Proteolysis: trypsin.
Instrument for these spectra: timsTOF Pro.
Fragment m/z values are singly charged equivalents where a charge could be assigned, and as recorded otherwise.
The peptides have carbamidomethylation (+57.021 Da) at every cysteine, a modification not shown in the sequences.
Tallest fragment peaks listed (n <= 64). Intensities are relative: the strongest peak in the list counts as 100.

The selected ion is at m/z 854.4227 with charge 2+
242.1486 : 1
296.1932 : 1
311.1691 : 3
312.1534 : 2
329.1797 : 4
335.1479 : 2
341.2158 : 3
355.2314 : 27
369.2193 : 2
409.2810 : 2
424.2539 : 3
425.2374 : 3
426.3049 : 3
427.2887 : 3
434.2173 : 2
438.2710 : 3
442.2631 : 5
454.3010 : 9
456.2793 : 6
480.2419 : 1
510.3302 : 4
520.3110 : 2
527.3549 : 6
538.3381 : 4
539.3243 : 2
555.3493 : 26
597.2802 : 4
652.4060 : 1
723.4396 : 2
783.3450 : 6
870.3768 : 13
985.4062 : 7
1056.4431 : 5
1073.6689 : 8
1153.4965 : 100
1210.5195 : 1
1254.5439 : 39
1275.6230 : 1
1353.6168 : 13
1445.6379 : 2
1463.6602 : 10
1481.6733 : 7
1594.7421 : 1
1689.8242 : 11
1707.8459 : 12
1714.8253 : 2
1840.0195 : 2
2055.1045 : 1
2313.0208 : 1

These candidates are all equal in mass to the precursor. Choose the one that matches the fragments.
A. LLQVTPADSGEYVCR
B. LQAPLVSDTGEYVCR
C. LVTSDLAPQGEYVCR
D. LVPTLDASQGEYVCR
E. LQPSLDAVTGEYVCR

Chosen: A (LLQVTPADSGEYVCR). b and y ions that find a matching peak: 17 for A, 6 for B, 5 for C, 5 for D and 7 for E.

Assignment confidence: almost certain, 99%
Matched peaks:
int LQ: 242.1486
int QVT-H2O: 311.1691
int QVT: 329.1797
y2: 335.1479
int LQV: 341.2158
b3: 355.2314
a4: 426.3049
y3: 434.2173
int LQVT: 442.2631
b4: 454.3010
a5: 527.3549
b5: 555.3493
y4: 597.2802
b6: 652.4060
b7: 723.4396
y6: 783.3450
y7: 870.3768
y8: 985.4062
y9: 1056.4431
y10: 1153.4965
y11: 1254.5439
y12: 1353.6168
y13-H2O: 1463.6602
y13: 1481.6733
y14: 1594.7421
precursor: 1707.8459